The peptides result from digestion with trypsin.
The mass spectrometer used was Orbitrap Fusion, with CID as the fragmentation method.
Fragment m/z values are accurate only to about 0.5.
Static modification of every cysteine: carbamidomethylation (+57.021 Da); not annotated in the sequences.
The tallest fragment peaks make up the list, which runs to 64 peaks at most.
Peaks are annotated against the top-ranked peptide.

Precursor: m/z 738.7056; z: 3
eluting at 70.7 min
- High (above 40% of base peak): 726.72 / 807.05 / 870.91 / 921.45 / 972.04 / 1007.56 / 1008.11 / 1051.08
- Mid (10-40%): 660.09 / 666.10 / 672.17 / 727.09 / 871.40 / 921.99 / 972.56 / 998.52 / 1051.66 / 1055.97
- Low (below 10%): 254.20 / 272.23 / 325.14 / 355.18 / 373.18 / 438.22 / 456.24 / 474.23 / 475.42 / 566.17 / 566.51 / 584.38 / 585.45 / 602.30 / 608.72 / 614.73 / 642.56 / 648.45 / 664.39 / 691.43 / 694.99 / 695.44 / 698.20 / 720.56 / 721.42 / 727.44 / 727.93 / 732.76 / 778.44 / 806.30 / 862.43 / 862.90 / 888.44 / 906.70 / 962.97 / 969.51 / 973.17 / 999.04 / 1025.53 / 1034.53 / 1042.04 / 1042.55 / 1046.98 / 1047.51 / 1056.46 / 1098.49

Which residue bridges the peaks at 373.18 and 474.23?
The spacing comes out at 101.05. That corresponds to threonine (T), residue mass 101.05.

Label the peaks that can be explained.
1007.56: y(19)(2+)
807.05: y(15)(2+)
921.45: y(17)(2+)
972.04: y(18)(2+)
1051.08: y(20)(2+)
871.40: y(16)(2+)
672.17: y(19)(3+)
998.52: y(19)-H2O(2+)
1042.04: y(20)-H2O(2+)
732.76: precursor-H2O(3+)
373.18: b(4)
584.38: b(6)-H2O
456.24: b(5)-H2O
602.30: b(6)
254.20: b(3)-H2O
691.43: y(6)
355.18: b(4)-H2O
778.44: y(14)(2+)
1034.53: b(20)(2+)
475.42: y(4)
969.51: y(8)
474.23: b(5)
1098.49: y(9)
806.30: y(7)
272.23: b(3)

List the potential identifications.
  LSATTQGTTLAAEYDTDSKLK (0.99)

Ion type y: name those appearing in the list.
y4, y6, y7, y8, y9, y14, y15, y16, y17, y18, y19 and y20.